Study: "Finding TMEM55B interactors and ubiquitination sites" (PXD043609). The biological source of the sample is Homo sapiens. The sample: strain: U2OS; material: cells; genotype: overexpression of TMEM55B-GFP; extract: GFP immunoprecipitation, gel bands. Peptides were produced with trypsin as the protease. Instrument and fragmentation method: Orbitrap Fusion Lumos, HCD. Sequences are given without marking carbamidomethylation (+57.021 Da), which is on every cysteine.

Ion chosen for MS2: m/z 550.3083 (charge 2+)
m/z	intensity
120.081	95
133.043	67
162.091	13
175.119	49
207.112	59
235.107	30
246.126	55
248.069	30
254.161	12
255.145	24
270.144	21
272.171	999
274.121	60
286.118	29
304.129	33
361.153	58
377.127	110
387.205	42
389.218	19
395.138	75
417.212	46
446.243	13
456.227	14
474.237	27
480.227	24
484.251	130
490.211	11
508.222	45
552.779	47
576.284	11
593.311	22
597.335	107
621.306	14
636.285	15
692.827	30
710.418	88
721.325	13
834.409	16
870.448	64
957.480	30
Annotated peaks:
  175.119 y(1)
  272.171 y(2)
  484.251 y(4)
  597.335 y(5)
  710.418 y(6)
  254.161 y(2)-H2O
  255.145 y(2)-NH3
  120.081 imm(F)
Candidate peptides:
1. FELLIDPPR (confidence 50%)
2. FELLIPDPR (confidence 40%)